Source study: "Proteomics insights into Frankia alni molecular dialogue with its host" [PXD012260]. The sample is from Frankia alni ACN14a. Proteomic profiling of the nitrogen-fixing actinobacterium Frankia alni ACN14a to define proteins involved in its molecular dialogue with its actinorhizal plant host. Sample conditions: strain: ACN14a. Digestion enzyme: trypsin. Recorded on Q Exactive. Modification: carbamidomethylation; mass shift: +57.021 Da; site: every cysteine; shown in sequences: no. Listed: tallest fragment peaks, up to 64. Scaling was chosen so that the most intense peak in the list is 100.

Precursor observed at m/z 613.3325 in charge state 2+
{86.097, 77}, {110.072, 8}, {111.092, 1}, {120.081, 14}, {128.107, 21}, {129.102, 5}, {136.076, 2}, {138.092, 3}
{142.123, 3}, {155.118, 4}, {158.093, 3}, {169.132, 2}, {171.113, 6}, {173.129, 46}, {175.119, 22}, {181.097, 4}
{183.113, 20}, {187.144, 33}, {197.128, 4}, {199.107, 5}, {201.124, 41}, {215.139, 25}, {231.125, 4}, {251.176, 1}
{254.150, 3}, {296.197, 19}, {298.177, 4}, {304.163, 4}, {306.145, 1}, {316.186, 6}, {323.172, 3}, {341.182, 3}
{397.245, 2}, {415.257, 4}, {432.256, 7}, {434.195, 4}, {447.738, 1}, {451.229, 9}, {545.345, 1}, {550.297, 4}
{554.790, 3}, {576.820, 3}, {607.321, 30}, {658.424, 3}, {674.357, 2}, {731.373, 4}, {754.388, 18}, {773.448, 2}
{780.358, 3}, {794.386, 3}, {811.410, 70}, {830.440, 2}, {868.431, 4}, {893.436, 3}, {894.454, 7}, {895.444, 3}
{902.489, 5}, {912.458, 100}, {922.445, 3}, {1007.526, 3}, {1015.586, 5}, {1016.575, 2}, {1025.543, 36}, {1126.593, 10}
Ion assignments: 86.10 -> imm L/I, 120.08 -> imm F, 158.09 -> y1-NH3, 173.13 -> a2, 175.12 -> y1, 183.11 -> b2-H2O, 187.14 -> int(TI-CO), 197.13 -> int(TI-H2O), 201.12 -> b2, 215.14 -> int(TI), 296.20 -> b3-H2O, 298.18 -> int(TIT-H2O), 304.16 -> y2, 306.15 -> int(TGF), 316.19 -> int(TIT), 397.25 -> b4-H2O, 415.26 -> b4, 451.23 -> y3, 550.30 -> y4, 554.79 -> y10-H2O++, 607.32 -> y5, 754.39 -> y6, 794.39 -> y7-NH3, 811.41 -> y7, 894.45 -> y8-H2O, 912.46 -> y8, 1007.53 -> y9-H2O, 1025.54 -> y9, 1126.59 -> y10
Top hit: VTITGFGVFER
Estimated confidence: high, 99%
Other possibilities: none
Modifications: none; Molecular formula: C57H88N14O16; Intensity explained: 82%; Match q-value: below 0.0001; Neutral mass: 1224.650 Da